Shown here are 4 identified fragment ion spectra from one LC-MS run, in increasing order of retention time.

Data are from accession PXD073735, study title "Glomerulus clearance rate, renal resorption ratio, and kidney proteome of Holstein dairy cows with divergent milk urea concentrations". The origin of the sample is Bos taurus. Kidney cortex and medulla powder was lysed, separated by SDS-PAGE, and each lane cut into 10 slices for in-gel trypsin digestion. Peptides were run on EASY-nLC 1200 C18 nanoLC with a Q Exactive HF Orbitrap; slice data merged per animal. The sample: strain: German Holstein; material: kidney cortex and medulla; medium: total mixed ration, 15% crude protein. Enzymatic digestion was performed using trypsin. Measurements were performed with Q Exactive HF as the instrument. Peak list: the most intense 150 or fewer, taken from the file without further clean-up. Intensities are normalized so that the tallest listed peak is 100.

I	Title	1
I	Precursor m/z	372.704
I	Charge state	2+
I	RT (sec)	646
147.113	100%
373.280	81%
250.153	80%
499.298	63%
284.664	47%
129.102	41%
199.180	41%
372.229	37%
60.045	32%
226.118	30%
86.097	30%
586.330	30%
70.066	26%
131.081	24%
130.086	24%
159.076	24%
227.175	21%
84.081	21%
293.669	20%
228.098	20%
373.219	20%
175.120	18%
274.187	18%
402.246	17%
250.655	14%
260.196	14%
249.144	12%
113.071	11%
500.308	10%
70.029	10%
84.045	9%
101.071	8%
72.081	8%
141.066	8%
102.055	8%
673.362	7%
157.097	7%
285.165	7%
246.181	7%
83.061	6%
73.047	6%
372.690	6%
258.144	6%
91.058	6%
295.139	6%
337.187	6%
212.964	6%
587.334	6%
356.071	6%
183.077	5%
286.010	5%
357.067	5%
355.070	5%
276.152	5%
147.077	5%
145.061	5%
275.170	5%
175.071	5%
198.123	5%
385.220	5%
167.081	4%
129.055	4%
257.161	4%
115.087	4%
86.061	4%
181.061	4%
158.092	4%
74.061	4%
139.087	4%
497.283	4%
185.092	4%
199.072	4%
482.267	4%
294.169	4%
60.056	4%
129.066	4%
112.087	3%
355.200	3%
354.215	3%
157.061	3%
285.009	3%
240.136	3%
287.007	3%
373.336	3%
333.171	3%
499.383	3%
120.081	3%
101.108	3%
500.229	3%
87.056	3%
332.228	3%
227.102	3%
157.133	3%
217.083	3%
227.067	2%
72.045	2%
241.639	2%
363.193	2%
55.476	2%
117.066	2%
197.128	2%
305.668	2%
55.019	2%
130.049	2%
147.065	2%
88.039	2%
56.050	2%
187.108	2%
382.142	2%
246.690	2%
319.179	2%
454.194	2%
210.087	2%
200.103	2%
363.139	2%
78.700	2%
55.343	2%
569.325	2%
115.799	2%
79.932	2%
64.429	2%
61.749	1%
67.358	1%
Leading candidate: ASSPQVR (0.99)
Peak annotations:
y4++	250.15
y4	499.30
y5-H2O++	284.66
imm. S	60.05
y5	586.33
imm. P	70.07
a2	131.08
b2	159.08
y5++	293.67
b3-H2O	228.10
y1	175.12
y2	274.19
y3	402.25
y4++ isotope	250.66
imm. Q-NH3	84.05
imm. Q	101.07
imm. V	72.08
b2-H2O	141.07
y6	673.36
y5-H2O++ isotope	285.17
y6++	337.19
y5 isotope	587.33
y3-NH3	385.22
y2-NH3	257.16
y1-NH3	158.09
y4-NH3	482.27
y5++ isotope	294.17
imm. R-NH3	112.09
y4-NH3++	241.64
b5-NH3	454.19

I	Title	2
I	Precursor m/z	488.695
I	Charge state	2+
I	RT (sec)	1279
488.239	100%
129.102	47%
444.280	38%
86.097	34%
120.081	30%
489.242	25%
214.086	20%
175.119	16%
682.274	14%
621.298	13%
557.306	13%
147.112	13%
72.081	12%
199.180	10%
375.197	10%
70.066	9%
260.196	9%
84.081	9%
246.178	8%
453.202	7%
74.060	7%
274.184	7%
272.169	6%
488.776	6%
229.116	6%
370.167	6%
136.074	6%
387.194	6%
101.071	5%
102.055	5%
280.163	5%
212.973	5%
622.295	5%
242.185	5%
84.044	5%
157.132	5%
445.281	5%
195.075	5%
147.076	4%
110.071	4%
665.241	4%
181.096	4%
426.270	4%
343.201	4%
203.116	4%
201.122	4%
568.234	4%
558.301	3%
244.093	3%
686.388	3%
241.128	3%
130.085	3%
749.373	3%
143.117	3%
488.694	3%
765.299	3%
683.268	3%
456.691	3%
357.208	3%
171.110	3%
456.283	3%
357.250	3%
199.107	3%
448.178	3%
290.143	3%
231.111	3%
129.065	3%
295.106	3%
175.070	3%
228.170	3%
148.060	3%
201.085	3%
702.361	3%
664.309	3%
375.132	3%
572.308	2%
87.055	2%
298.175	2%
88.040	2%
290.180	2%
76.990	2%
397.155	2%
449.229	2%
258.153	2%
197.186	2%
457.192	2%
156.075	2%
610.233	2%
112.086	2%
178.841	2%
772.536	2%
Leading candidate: FM[+15.9949]NDYDR (0.98)
Peak annotations:
imm. F	120.08
y1	175.12
y5	682.27
y3	453.20
imm. Y	136.07
y5-NH3	665.24
y4	568.23
parent++	488.69
parent-CH4SO++	456.69
y2	290.14
b2-CH4SO	231.11
b2	295.11
imm. N	87.06
imm. D	88.04
parent-CH4SO++ isotope	457.19
imm. R-NH3	112.09

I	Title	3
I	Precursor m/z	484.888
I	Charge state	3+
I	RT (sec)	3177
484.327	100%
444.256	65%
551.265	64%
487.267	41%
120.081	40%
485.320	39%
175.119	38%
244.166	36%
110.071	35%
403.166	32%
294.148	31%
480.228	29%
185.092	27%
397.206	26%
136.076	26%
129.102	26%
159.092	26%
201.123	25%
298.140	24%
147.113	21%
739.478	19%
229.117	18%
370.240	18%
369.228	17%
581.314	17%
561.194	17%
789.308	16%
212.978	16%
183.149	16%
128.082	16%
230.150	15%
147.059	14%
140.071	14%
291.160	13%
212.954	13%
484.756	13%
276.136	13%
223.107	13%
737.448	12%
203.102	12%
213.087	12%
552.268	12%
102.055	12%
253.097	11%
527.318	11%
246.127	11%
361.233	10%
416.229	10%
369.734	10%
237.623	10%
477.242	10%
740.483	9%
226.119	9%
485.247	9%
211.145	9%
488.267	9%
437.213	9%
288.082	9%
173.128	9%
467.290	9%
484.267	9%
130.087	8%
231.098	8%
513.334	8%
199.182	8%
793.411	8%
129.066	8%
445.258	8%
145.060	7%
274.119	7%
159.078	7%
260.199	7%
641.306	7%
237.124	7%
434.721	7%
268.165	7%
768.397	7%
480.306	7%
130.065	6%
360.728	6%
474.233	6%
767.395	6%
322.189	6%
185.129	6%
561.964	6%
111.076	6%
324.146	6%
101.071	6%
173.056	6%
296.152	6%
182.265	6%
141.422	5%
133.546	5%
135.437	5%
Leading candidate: VEC[+71.0371]VGDDIAWM[+15.9949]K (0.99)
Peak annotations:
y4	551.27
y4-CH4SO	487.27
b3	403.17
y2	294.15
y3	480.23
y1-H2O	129.10
imm. W	159.09
a2	201.12
y1	147.11
b2	229.12
b7	789.31
y2-CH4SO	230.15
y4++	276.14
y4 isotope	552.27
imm. E	102.06
y3-CH4SO	416.23
y4-CH4SO isotope	488.27
int. GDD	288.08
y1-NH3	130.09

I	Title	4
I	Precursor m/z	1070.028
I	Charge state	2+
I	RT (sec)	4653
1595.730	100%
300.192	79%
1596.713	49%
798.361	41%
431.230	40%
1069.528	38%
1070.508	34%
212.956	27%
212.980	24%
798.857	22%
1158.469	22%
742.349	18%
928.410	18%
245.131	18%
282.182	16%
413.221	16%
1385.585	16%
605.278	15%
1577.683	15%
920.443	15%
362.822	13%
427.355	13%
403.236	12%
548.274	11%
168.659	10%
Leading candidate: SVIMLPLGAVDDGEHSQNEK (0.90)
Peak annotations:
y15	1595.73
b3	300.19
y15++	798.36
b4	431.23
y15++ isotope	798.86
y10	1158.47
y6	742.35
y8	928.41
int. IM	245.13
b3-H2O	282.18
b4-H2O	413.22
y13	1385.59
y5	605.28
y17++	920.44
a4	403.24